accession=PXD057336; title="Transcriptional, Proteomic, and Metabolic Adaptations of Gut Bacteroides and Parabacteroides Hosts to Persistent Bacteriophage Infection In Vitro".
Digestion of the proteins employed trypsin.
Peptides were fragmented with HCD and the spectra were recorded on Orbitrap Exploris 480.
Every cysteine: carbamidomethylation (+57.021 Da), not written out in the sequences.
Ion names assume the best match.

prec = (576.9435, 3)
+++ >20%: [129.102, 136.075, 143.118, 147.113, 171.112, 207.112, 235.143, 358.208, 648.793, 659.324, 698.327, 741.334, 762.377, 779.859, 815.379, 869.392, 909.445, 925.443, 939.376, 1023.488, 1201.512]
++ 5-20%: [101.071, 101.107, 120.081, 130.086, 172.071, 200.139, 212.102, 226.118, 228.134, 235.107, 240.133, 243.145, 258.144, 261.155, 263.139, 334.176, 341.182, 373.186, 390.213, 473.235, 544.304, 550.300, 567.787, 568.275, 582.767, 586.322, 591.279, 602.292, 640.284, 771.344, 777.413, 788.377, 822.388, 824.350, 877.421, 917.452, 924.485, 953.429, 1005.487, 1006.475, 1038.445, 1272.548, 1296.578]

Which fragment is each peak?
y_1 = 147.11 | y_2 = 261.16 | y_3 = 358.21 | y_4 = 473.24 | y_5 = 586.32 | y_7 = 788.38 | y_8 = 925.44 | y_10^2 = 591.28 | y_11 = 1296.58 | y_11^2 = 648.79 | y_12^2 = 698.33 | y_13^2 = 779.86 | y_14^2 = 815.38 | b_2 = 171.11 | b_3 = 334.18 | y_1-H2O = 129.10 | y_1-NH3 = 130.09 | y_2-H2O = 243.15 | y_3-NH3 = 341.18 | y_7-NH3 = 771.34 | y_10-NH3^2 = 582.77 | y_11-NH3^2 = 640.28 | a_2 = 143.12 | internal-AY-CO = 207.11 | internal-PN = 212.10 | internal-AY = 235.11 | internal-YV-CO = 235.14 | internal-YV = 263.14 | immonium Q = 101.07 | immonium K = 101.11 | immonium Y = 136.08

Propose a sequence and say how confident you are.
VAYVDQQHSDIDPNK
Est. probability: 99%

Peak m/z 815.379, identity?
Ion y_14^2 is the peak at m/z 815.379: the last 14 residues (AYVDQQHSDIDPNK), charge 2+.

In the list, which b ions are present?
b2 and b3.

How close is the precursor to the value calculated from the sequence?
theoretical_mz=576.9444; error=-1.6 ppm.